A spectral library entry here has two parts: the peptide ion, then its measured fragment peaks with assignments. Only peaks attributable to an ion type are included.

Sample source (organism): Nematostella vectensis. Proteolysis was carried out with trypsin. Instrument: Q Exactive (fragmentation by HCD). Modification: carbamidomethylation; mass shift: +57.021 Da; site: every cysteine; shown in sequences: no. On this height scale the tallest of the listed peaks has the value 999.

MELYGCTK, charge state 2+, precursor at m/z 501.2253
74.061, 65 immonium T
84.045, 24 immonium E-H2O
84.081, 28 immonium K-NH3
86.097, 340 immonium L/I
102.055, 39 immonium E
104.053, 999 immonium M
129.102, 72 y1-H2O
130.086, 33 y1-NH3
133.042, 17 immonium C(cam)
136.076, 112 immonium Y
147.112, 65 y1
233.096, 797 a2
248.160, 91 y2
249.160, 90 int. LY-CO
261.090, 804 b2
277.156, 21 int. LY
374.173, 80 b3
381.124, 28 int. YGC
391.163, 26 y3-NH3
408.192, 70 y3
465.213, 372 y4
628.275, 507 y5
741.358, 591 y6
870.401, 154 y7
Confidence: near certain

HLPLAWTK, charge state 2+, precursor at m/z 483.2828
70.066, 233 immonium P
74.061, 61 immonium T
84.081, 203 immonium K-NH3
86.097, 681 immonium L/I
110.072, 559 immonium H
129.102, 226 y1-H2O
130.086, 110 y1-NH3
147.113, 174 y1
159.092, 91 immonium W
183.149, 47 int. LP-CO
211.144, 49 int. LP
223.155, 999 a2
230.150, 27 y2-H2O
248.160, 111 y2
251.150, 906 b2
282.181, 159 int. PLA
358.211, 26 y6^2+
434.239, 106 y3
468.260, 82 int. PLAW
505.278, 76 y4
532.323, 36 b5
569.311, 49 int. PLAWT
697.401, 36 y6-H2O
715.413, 527 y6
828.496, 34 y7
Confidence: near certain

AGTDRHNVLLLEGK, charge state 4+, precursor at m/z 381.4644
110.071, 97 immonium H
129.066, 61 b2
129.102, 402 y1-H2O
130.086, 203 y1-NH3
147.113, 283 y1
158.087, 21 y3-H2O^2+
186.123, 139 y2-H2O
187.108, 63 y2-NH3
204.134, 450 y2
215.139, 78 int. LE-CO
243.134, 48 int. LE
315.166, 520 y3-H2O
319.653, 75 b6^2+
333.178, 188 y3
367.671, 80 b7-H2O^2+
376.674, 918 b7^2+
417.204, 69 b8-H2O^2+
426.209, 999 b8^2+
446.262, 208 y4
482.751, 347 b9^2+
539.290, 50 b10^2+
559.344, 88 y5
638.298, 74 b6
752.341, 63 b7
851.406, 26 b8
Confidence: near certain